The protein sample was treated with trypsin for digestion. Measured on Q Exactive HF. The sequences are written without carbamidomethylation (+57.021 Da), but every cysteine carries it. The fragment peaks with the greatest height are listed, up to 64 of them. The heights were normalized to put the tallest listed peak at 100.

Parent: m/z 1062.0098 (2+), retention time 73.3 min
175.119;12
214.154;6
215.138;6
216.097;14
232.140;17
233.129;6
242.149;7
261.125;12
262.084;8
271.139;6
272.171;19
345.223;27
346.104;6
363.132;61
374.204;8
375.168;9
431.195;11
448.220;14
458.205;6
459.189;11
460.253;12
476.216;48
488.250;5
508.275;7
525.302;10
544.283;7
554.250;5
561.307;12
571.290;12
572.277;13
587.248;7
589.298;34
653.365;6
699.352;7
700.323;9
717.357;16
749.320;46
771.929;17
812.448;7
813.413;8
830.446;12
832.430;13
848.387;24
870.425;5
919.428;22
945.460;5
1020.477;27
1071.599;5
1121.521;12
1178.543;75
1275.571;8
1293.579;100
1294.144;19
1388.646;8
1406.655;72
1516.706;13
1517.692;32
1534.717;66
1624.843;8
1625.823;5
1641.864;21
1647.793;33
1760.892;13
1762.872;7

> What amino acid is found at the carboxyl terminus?
Arginine [R].

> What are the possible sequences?
1. TNM(+15.99)LLQLDGTTAVCEDIGR, confident, 99%

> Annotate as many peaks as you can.
175.12 -> y1 | 232.14 -> y2 | 345.22 -> y3 | 460.25 -> y4 | 749.32 -> y6 | 848.39 -> y7 | 919.43 -> y8 | 1020.48 -> y9 | 1121.52 -> y10 | 1178.54 -> y11 | 1293.58 -> y12 | 1406.66 -> y13 | 1647.79 -> y15 | 1760.89 -> y16 | 216.10 -> b2 | 363.13 -> b3 | 476.22 -> b4 | 589.30 -> b5 | 717.36 -> b6 | 830.45 -> b7 | 945.46 -> b8 | 1534.72 -> b14 | 1275.57 -> y12-H2O | 1388.65 -> y13-H2O | 346.10 -> b3-NH3 | 458.21 -> b4-H2O | 459.19 -> b4-NH3 | 525.30 -> b5-CH4SO | 571.29 -> b5-H2O | 572.28 -> b5-NH3 | 699.35 -> b6-H2O | 813.41 -> b7-NH3 | 1516.71 -> b14-H2O | 1517.69 -> b14-NH3 | 448.22 -> a4 | 561.31 -> a5 | 214.15 -> int. LQ-CO | 233.13 -> int. M(+15.99)L-CO | 242.15 -> int. LQ | 261.13 -> int. M(+15.99)L | 262.08 -> int. NM(+15.99) | 375.17 -> int. NM(+15.99)L | 488.25 -> int. NM(+15.99)LL

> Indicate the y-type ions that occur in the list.
y1, y2, y3, y4, y6, y7, y8, y9, y10, y11, y12, y13, y15 and y16.